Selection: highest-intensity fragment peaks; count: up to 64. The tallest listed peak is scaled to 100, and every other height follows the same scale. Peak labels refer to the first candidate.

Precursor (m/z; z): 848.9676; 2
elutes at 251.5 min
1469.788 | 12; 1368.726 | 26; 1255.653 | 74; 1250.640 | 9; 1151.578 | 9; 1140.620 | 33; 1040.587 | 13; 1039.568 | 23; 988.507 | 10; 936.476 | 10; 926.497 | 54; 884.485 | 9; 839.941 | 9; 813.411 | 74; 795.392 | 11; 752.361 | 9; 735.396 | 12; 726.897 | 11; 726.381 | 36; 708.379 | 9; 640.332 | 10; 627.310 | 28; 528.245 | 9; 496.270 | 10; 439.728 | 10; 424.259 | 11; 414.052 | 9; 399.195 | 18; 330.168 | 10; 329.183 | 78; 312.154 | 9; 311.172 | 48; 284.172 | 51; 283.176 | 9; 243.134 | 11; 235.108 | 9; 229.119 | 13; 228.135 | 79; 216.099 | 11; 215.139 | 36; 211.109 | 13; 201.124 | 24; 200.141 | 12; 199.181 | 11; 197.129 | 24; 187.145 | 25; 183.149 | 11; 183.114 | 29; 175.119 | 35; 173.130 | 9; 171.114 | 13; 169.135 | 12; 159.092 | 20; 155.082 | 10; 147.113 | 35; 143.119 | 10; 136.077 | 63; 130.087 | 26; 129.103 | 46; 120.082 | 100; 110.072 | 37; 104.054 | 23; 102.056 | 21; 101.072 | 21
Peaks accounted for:
- 147.113: y1
- 284.172: y2
- 399.195: y3
- 528.245: y4
- 627.310: y5
- 726.381: y6
- 813.411: y7
- 926.497: y8
- 1039.568: y9
- 1140.620: y10
- 1255.653: y11
- 1368.726: y12
- 1469.788: y13
- 735.396: y13²⁺
- 228.135: b2
- 329.183: b3
- 129.103: y1-H2O
- 130.087: y1-NH3
- 795.392: y7-H2O
- 211.109: b2-NH3
- 311.172: b3-H2O
- 312.154: b3-NH3
- 424.259: b4-H2O
- 640.332: b6-H2O
- 200.141: a2
- 173.130: internal-LS-CO
- 183.114: internal-LS-H2O
- 187.145: internal-TI-CO
- 197.129: internal-TI-H2O
- 201.124: internal-LS
- 215.139: internal-TI
- 216.099: internal-NT
- 229.119: internal-ID
- 330.168: internal-TID
- 102.056: imm E
- 110.072: imm H
Ranked matches:
1. LNTIDTLLSVVEDHK: 99%
PTMs: none
Molecular formula: C74H125N19O26
Calculated mass: 1695.9043 Da
Precursor error: +9.6 ppm
Explained intensity: 69%
From protein: Importin-7 (IPO7, O95373)
Position in protein: 612-626
Observed mass: 1695.921 Da
Residues the ladder does not order: L1-N2

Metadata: The biological source of the sample is Homo sapiens. Experimental condition: material: cell line; clinical group: cervical cancer; strain: ME180C13. Frag. method: HCD.